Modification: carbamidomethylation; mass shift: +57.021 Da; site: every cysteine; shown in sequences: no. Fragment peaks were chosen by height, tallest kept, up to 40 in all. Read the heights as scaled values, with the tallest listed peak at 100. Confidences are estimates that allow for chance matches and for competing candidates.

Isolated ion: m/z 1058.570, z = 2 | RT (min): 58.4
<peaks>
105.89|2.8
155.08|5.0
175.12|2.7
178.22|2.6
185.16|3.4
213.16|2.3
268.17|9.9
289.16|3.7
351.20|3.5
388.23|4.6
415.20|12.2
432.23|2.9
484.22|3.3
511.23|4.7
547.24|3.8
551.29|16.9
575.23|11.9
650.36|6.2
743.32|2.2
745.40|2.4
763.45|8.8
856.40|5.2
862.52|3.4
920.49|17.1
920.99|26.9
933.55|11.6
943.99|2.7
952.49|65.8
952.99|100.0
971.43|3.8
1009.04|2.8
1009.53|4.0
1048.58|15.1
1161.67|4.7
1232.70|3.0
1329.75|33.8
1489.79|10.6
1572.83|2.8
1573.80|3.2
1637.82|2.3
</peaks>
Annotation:
  952.99 y17²⁺ isotope
  952.49 y17²⁺
  1329.75 y12
  920.99 y17-CH4SO²⁺ isotope
  920.49 y17-CH4SO²⁺
  551.29 y4
  1048.58 y9
  415.20 internal-PGLM[Oxidation]
  575.23 internal-PGLM[Oxidation]C
  933.55 y8
  1489.79 y13
  268.17 internal-LPG
  763.45 y6
  650.36 y5
  155.08 internal-PG
  1161.67 y10
  388.23 y3
  1009.53 y18²⁺ isotope
  289.16 y2
  862.52 y7
  185.16 a2
  1232.70 y11
  1009.04 y18²⁺
  1572.83 y14-CH4SO
  175.12 y1
  943.99 y17-NH3²⁺
  745.40 y13²⁺
  213.16 b2
Assignment: VLPGLM[Oxidation]CPAIDAVLVYVNR (98%)
PTMs: oxidation on M6; Molecular formula: C95H158N24O26S2; Matched intensity: 91%; Cleavages seen: 15 of 18; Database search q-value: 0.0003; Observed mass: 2115.125 Da; Residues whose order the peaks leave open: P3-M6

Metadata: Conditions of this sample: run type: standard; material: synthetic tryptic peptide pool. The instrument was Orbitrap Fusion ETD, and the fragmentation method was HCD. These are synthetic peptides, not a digest.